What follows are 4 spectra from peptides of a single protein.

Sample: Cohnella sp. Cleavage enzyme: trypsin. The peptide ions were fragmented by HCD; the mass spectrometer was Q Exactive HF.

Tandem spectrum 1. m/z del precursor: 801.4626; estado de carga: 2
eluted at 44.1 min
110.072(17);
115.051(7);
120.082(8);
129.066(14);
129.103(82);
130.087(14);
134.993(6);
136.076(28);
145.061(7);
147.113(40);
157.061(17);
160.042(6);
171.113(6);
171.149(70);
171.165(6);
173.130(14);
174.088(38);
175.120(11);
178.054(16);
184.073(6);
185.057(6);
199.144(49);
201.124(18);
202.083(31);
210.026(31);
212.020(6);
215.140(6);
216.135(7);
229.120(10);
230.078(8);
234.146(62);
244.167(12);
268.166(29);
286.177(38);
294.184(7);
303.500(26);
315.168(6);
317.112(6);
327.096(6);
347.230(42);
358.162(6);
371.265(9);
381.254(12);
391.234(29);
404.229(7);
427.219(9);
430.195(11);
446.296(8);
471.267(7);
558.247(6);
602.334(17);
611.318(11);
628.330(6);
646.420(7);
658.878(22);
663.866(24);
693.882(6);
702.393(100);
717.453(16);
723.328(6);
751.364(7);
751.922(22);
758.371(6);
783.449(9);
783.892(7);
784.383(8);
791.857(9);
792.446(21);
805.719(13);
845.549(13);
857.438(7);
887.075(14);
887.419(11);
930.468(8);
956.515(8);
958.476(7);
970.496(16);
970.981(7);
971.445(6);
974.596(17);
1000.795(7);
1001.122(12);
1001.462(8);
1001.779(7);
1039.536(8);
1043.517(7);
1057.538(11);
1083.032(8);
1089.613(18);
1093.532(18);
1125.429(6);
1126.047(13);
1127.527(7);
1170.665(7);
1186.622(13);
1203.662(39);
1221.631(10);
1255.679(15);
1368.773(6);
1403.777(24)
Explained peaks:
m/z 147.113: y1 +K
m/z 234.146: y2 +S
m/z 347.230: y3 +L
m/z 446.296: y4 +V
m/z 646.420: y6 +SL
m/z 717.453: y7 +A
m/z 845.549: y8 +K
m/z 974.596: y9 +E
m/z 1089.613: y10 +D
m/z 1203.662: y11 +N
m/z 602.334: y11 2+
m/z 658.878: y12 2+ +I
m/z 1403.777: y13 +S
m/z 702.393: y13 2+
m/z 751.922: y14 2+ +V
m/z 199.144: b2 +VV
m/z 286.177: b3 +S
m/z 628.330: b6 +IND
m/z 956.515: b9 +EKA
m/z 1255.679: b12 +SLV
m/z 1368.773: b13 +L
m/z 129.103: y1-H2O
m/z 130.087: y1-NH3
m/z 216.135: y2-H2O
m/z 1186.622: y11-NH3
m/z 693.882: y13-NH3 2+
m/z 268.166: b3-H2O
m/z 381.254: b4-H2O
m/z 171.149: a2
m/z 792.446: precursor-H2O 2+
m/z 173.130: internal-SI-CO
m/z 201.124: internal-SI
m/z 202.083: internal-ND-CO
m/z 230.078: internal-ND
m/z 315.168: internal-SIN
m/z 430.195: internal-SIND
Putative peptide: VVSINDEKASLVLSK 0.99

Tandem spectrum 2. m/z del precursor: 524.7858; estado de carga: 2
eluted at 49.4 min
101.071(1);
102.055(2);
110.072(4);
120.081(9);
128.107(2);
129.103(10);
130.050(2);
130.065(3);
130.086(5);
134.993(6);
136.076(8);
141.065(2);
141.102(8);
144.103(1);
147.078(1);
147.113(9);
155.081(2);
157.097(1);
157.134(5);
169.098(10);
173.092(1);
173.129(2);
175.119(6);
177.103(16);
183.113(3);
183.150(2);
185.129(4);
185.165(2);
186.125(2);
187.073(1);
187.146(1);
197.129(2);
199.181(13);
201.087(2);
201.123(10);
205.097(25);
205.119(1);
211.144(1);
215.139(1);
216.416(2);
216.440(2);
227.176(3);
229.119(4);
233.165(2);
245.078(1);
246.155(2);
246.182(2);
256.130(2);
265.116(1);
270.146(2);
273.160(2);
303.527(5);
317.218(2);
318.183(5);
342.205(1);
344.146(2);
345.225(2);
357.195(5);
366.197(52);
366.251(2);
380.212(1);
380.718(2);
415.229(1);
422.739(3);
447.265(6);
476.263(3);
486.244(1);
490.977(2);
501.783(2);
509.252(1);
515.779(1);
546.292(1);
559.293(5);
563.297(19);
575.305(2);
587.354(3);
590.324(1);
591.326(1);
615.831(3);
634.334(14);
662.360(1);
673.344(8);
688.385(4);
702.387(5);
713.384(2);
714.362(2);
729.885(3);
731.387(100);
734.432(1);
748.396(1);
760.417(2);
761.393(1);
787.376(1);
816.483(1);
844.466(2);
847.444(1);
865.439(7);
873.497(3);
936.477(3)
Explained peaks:
m/z 175.119: y1 +R
m/z 246.155: y2 +A
m/z 345.225: y3 +V
m/z 476.263: y4 +M
m/z 563.297: y5 +S
m/z 634.334: y6 +A
m/z 731.387: y7 +P
m/z 366.197: y7 2+
m/z 844.466: y8 +I
m/z 422.739: y8 2+
m/z 205.097: b2 +GF
m/z 318.183: b3 +I
m/z 714.362: y7-NH3
m/z 357.195: y7-H2O 2+
m/z 177.103: a2
m/z 515.779: precursor-H2O 2+
m/z 141.102: internal-PA-CO
m/z 169.098: internal-PA
m/z 183.150: internal-IP-CO
m/z 211.144: internal-IP
m/z 256.130: internal-PAS
m/z 120.081: F immonium
Putative peptide: GFIPASMVAR 0.99

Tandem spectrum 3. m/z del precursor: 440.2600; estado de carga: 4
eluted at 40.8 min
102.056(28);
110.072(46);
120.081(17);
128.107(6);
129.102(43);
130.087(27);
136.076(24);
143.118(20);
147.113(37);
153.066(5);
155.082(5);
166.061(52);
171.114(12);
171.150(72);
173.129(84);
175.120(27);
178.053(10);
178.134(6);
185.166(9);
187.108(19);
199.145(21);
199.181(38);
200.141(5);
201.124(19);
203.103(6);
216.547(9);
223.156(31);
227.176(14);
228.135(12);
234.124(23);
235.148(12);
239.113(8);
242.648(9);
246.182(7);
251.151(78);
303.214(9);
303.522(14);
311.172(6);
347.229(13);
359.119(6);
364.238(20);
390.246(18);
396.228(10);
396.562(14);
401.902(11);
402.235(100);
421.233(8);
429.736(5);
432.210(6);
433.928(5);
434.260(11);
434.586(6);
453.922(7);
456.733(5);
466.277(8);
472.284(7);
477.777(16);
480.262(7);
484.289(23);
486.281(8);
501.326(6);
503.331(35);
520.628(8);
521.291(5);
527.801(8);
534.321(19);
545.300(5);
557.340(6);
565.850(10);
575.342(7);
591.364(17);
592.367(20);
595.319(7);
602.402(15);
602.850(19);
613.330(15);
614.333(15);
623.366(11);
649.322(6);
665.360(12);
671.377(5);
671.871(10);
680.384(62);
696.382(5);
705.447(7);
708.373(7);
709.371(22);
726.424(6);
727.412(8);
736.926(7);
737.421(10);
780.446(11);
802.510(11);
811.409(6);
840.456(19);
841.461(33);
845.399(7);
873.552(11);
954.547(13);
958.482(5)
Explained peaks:
m/z 175.120: y1 +R
m/z 303.214: y2 +K
m/z 390.246: y3 +S
m/z 503.331: y4 +L
m/z 602.402: y5 +V
m/z 802.510: y7 +SL
m/z 873.552: y8 +A
m/z 501.326: y9 2+ +K
m/z 565.850: y10 2+ +E
m/z 623.366: y11 2+ +D
m/z 680.384: y12 2+ +N
m/z 453.922: y12 3+
m/z 736.926: y13 2+ +I
m/z 780.446: y14 2+ +S
m/z 520.628: y14 3+
m/z 199.145: b2 +VV
m/z 557.340: y10-NH3 2+
m/z 671.377: y12-H2O 2+
m/z 671.871: y12-NH3 2+
m/z 171.150: a2
m/z 359.119: internal-NDE
m/z 102.056: E immonium
m/z 737.421: y13 2+ 13C
Putative peptide: VVSINDEKASLVLSKR 0.99

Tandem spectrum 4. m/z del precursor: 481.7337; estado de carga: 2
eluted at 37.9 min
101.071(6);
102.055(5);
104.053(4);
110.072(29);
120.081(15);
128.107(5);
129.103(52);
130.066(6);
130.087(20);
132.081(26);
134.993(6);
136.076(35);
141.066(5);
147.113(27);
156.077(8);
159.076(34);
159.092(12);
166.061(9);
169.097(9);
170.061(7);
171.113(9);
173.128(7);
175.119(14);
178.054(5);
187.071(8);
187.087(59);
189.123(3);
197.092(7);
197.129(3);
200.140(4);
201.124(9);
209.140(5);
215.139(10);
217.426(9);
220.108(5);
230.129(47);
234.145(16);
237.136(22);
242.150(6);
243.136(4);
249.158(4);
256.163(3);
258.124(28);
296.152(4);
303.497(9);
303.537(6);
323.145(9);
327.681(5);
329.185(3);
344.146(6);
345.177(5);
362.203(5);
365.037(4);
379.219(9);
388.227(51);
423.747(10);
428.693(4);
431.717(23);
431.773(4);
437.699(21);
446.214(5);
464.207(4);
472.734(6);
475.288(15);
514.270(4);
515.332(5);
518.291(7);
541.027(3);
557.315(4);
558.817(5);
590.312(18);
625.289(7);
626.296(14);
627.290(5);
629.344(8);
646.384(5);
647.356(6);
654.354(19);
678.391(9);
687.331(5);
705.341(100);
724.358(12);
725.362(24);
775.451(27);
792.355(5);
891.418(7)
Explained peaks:
m/z 147.113: y1 +K
m/z 234.145: y2 +S
m/z 362.203: y3 +Q
m/z 475.288: y4 +L
m/z 590.312: y5 +D
m/z 705.341: y6 +D
m/z 891.418: y7 +W
m/z 446.214: y7 2+
m/z 258.124: b2 +AW
m/z 129.103: y1-H2O
m/z 130.087: y1-NH3
m/z 345.177: y3-NH3
m/z 687.331: y6-H2O
m/z 437.699: y7-NH3 2+
m/z 230.129: a2
m/z 329.185: internal-LQS
m/z 344.146: internal-DDL
m/z 101.071: Q immonium
m/z 159.092: W immonium
Putative peptide: AWDDLQSK 0.99

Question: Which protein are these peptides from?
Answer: 30S ribosomal protein S1 (rpsA, A0ABT6THN4, Cohnella hashimotonis).

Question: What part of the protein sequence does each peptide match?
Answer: VVSINDEKASLVLSK (93-107), VVSINDEKASLVLSKR (93-108), AWDDLQSK (115-122), GFIPASMVAR (149-158).

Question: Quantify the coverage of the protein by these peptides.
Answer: They account for 34 of the protein's 413 residues (8%).